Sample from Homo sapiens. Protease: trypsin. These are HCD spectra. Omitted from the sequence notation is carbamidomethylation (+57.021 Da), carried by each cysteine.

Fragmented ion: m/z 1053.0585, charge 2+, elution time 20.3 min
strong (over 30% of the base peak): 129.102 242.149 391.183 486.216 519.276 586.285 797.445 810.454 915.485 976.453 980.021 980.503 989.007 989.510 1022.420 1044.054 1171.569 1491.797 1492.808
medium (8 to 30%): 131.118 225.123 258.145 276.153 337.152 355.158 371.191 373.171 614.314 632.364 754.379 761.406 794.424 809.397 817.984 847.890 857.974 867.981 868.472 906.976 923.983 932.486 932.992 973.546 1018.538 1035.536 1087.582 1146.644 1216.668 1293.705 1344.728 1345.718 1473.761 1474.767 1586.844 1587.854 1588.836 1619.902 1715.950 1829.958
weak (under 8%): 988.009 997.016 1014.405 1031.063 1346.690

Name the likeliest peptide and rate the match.
#1 LQEDKPTFKKEEIKDEK | high, 99%

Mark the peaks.
- 276.153: y2
- 391.183: y3
- 519.276: y4
- 632.364: y5
- 761.406: y6
- 1018.538: y8
- 1146.644: y9
- 1293.705: y10
- 1491.797: y12
- 1619.902: y13
- 810.454: y13(2+)
- 867.981: y14(2+)
- 932.486: y15(2+)
- 242.149: b2
- 371.191: b3
- 486.216: b4
- 614.314: b5
- 1087.582: b9
- 1344.728: b11
- 1473.761: b12
- 1586.844: b13
- 857.974: b14(2+)
- 1829.958: b15
- 915.485: b15(2+)
- 980.021: b16(2+)
- 129.102: y1-H2O
- 258.145: y2-H2O
- 373.171: y3-H2O
- 1474.767: y12-NH3
- 923.983: y15-NH3(2+)
- 988.009: y16-NH3(2+)
- 225.123: b2-NH3
- 906.976: b15-NH3(2+)
- 1044.054: p-H2O(2+)
- 932.992: y15(2+)+i
- 1492.808: y12+i
- 1587.854: b13+i

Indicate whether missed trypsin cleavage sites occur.
n = 3; after K9, K10 and K14.

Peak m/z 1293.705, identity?
m/z 1293.705 represents y10, namely the last 10 residues (FKKEEIKDEK), charge 1+.